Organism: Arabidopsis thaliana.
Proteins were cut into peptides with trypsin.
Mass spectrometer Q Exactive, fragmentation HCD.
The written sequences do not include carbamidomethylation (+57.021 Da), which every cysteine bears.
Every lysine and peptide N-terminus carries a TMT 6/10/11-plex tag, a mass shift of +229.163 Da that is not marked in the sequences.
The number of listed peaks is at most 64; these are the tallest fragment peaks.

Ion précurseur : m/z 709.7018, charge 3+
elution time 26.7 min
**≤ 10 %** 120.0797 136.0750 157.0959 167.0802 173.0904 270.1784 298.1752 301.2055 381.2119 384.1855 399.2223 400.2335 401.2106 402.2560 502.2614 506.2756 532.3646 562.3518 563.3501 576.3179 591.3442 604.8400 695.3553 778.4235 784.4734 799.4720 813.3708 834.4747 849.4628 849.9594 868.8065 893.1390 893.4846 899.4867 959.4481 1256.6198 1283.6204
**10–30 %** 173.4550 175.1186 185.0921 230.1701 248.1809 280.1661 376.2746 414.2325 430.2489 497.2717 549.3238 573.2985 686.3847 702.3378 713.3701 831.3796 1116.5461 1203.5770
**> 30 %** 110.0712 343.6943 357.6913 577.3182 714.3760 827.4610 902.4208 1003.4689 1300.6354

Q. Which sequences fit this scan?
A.
- AEFHLPSITAEEATPER [secure]

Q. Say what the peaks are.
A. 110.0712 is imm(H) | 120.0797 is imm(F) | 157.0959 is int(PS-CO) | 167.0802 is int(PS-H2O) | 173.0904 is int(TA) | 175.1186 is y1 | 185.0921 is int(PS) | 230.1701 is intact tag | 280.1661 is int(LPS-H2O) | 298.1752 is int(LPS) | 301.2055 is b1 | 357.6913 is b4²⁺ | 384.1855 is y3-NH3 | 399.2223 is int(PSIT) | 401.2106 is y3 | 402.2560 is a2 | 414.2325 is b5²⁺ | 430.2489 is b2 | 497.2717 is b7-H2O²⁺ | 502.2614 is y4 | 506.2756 is b7²⁺ | 549.3238 is a3 | 573.2985 is y5 | 577.3182 is b3 | 686.3847 is a4 | 702.3378 is y6 | 714.3760 is b4 | 813.3708 is y7-H2O | 827.4610 is b5 | 831.3796 is y7 | 902.4208 is y8 | 1003.4689 is y9 | 1116.5461 is y10 | 1203.5770 is y11 | 1283.6204 is y12-NH3 | 1300.6354 is y12

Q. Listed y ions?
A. y1, y3, y4, y5, y6, y7, y8, y9, y10, y11 and y12.

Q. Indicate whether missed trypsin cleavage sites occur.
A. Zero missed sites.